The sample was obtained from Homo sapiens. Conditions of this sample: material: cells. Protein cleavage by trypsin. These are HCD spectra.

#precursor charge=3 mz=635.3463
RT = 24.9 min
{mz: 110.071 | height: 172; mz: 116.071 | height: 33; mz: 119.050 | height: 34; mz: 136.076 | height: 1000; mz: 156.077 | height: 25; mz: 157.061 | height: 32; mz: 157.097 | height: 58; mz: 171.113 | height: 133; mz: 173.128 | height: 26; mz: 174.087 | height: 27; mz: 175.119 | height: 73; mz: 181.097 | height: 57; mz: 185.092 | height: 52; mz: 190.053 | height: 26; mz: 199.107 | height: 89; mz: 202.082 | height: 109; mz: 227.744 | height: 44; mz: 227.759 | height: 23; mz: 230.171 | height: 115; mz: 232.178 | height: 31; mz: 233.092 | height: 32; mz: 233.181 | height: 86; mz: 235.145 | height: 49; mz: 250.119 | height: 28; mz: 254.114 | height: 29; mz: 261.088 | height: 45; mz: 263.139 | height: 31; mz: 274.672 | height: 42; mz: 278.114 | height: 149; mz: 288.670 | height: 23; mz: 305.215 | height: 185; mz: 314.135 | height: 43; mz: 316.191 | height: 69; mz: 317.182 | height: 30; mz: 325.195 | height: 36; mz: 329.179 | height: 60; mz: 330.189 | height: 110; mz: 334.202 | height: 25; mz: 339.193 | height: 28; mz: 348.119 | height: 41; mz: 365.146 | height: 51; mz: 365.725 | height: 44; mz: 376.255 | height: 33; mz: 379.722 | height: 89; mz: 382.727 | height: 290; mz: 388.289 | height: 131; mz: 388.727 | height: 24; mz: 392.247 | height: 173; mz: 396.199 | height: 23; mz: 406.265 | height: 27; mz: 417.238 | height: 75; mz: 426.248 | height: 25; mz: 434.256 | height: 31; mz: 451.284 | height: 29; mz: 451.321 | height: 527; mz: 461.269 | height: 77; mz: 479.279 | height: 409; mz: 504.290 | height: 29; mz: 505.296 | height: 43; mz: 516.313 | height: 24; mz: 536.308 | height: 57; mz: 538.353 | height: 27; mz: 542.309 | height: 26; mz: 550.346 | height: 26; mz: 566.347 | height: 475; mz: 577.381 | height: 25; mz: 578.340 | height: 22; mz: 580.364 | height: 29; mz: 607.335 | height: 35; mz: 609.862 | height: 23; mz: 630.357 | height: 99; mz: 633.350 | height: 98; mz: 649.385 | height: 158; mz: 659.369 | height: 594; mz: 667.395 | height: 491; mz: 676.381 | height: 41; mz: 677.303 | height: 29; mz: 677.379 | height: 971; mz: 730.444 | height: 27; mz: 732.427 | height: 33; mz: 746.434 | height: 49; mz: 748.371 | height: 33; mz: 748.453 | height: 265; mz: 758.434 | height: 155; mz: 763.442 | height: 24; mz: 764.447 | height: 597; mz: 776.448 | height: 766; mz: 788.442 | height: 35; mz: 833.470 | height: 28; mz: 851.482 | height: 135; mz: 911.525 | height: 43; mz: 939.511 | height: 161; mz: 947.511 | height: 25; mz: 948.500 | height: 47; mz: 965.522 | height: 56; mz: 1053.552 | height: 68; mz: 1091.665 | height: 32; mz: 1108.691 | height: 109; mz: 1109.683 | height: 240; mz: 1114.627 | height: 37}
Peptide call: (tmtpro)-SSPTVYNSPTDK(tmtpro)
Confidence: almost certain, 99%
Mods: a TMTpro tag on the N-terminus and a TMTpro tag on K12; Elemental formula: C71[13C]14H136N16[15N]4O28; Share of listed intensity explained: 76%; Bonds covered: 10 of 11; Source protein: Transmembrane protein 209 (TMEM209, Q96SK2); Location: 221-232; Species: Homo sapiens; Neutral mass: 1903.017 Da; Stretches of unproven order: P3-T4
Interpreted peaks:
- imm Y, 136.076
- internal-SP-CO, 157.097
- internal-PT-CO, 171.113
- internal-NS-CO, 174.087
- internal-PT-H2O, 181.097
- internal-SP, 185.092
- internal-PT, 199.107
- internal-NS, 202.082
- internal-VY-CO, 235.145
- internal-YN-CO, 250.119
- internal-VY, 263.139
- y2-H2O^2, 274.672
- internal-YN, 278.114
- cleaved tag, 305.215
- internal-PTD, 314.135
- y3-H2O^2, 325.195
- y3^2, 334.202
- internal-YNS, 365.146
- y4^2, 382.727
- b1, 392.247
- y5-H2O^2, 417.238
- y5^2, 426.248
- a2, 451.284
- y1, 451.321
- b2-H2O, 461.269
- b2, 479.279
- y2, 566.347
- y3-H2O, 649.385
- b4-H2O, 659.369
- y3, 667.395
- b4, 677.379
- y4-H2O, 746.434
- a5, 748.453
- b5-H2O, 758.434
- y4, 764.447
- b5, 776.448
- y5-H2O, 833.470
- y5, 851.482
- b6, 939.511
- y6-H2O, 947.511
- y6-NH3, 948.500
- y6, 965.522
- b7, 1053.552